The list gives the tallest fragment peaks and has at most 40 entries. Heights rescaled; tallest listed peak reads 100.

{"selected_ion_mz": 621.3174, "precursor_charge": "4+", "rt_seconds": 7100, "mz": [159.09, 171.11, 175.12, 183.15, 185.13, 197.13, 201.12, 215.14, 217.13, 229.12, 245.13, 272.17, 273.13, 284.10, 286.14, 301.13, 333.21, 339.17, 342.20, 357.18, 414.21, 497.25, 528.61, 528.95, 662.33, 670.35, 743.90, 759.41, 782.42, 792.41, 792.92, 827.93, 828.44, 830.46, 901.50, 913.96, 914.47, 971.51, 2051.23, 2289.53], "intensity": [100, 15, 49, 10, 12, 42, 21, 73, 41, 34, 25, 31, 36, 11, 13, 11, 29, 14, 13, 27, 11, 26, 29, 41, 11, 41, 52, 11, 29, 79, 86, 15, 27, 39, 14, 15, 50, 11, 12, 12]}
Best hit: EINWLGDAPFTSRPEWHLSVK
Match probability: 0.90
Runners-up: -
Modifications: none
Molecular formula: C115H168N30O32
Error: -1.4 ppm
Explained intensity: 51%
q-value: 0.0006
Protein match: tRNA-specific 2-thiouridylase MnmA (mnmA, Q5LST9)
Position in protein: 298-318
Taxon: Ruegeria pomeroyi
Precursor neutral mass: 2481.240 Da
Stretches of unproven order: E1-N3, W4-L5, G6-D7, T11-L18, S19-K21
Labelled peaks: 159.09 (immonium W), 792.92 (y_13++ 13C), 792.41 (y_13++), 215.14 (a_2), 743.90 (y_12++), 670.35 (y_11++), 528.95 (y_13+++ 13C), 333.21 (y_3), 528.61 (y_13+++), 357.18 (b_3), 827.93 (y_14++), 913.96 (y_16++), 339.17 (b_3-H2O), 286.14 (LGD internal), 414.21 (INW internal)

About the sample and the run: Species listed for the study: Alteromonas macleodii and Ruegeria pomeroyi DSS-3. Sample conditions: strain: DSS-3; material: cells; medium: acetate. Protease for the digest: trypsin. Instrument used: Orbitrap Fusion.